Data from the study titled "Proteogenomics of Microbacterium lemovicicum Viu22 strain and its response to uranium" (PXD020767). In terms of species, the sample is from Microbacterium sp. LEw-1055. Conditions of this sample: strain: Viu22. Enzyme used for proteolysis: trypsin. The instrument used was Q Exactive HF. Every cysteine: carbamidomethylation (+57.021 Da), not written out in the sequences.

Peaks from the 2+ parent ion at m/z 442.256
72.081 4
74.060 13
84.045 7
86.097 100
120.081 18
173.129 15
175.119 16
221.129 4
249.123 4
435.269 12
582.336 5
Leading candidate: LSTFFLR, strong
PTMs: none; Formula: C43H66N10O10; Calculated mass: 882.4963 Da; Matched intensity: 94%; Bonds covered: 3 of 6; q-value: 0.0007; Neutral mass: 882.497 Da; Residues whose order the peaks leave open: L1-T3, F5-L6
Explained peaks:
m/z 74.060: imm(T)
m/z 86.097: imm(L/I)
m/z 120.081: imm(F)
m/z 173.129: a(2)+
m/z 175.119: y(1)+
m/z 221.129: int. TF-CO
m/z 249.123: int. TF
m/z 435.269: y(3)+
m/z 582.336: y(4)+